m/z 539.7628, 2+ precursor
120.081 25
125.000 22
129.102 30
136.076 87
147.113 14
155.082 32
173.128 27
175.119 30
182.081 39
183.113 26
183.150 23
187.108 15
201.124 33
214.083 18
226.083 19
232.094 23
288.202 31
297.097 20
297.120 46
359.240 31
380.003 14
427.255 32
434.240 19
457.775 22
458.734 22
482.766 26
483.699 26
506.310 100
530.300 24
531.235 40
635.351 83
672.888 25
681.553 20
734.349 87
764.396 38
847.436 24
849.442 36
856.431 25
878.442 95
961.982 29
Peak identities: y_1 +R (175.119); y_2 +L (288.202); y_3 +A (359.240); y_4 +F (506.310); y_5 +E (635.351); y_6 +E (764.396); y_7 +N (878.442); b_3-H2O (297.120); imm. F (120.081)
Top candidate: EANEEFALR (near certain, 99%)
Modified residues: none
Matched intensity: 35%
Cleavages seen: 7 of 8
Observed mass: 1077.511 Da

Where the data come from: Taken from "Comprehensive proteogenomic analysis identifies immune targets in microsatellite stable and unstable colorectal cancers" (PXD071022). Sample origin: Homo sapiens. Experimental condition: material: primary tumor tissue (colon); clinical group: colorectal adenocarcinoma; extract: HLA class I peptides (W6/32 immunoprecipitation). The workflow contained no protease digestion step. Instrument of acquisition: Orbitrap Ascend.